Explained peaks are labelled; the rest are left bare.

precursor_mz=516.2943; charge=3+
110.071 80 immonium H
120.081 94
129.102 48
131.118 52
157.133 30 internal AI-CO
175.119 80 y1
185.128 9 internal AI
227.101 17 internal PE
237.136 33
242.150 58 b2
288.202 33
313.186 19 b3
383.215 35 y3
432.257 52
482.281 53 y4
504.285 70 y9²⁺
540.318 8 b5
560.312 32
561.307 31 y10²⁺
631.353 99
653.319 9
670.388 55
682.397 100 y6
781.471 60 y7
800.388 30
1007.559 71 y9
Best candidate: LQAINPEVSLVAHR
How sure: secure, 99%
Mods: none | Chemical formula: C68H115N21O20 | Calculated monoisotopic mass: 1545.8627 Da | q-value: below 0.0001 | Protein match: Molybdopterin-synthase adenylyltransferase (moeB, Q88PW3) | Residues: 92-105 | Organism: Pseudomonas putida | Measured neutral mass: 1545.861 Da

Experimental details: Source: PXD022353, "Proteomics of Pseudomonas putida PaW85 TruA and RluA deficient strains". The sample originates from Pseudomonas putida KT2440. The digesting enzyme was trypsin. Spectra were acquired on LTQ Orbitrap XL.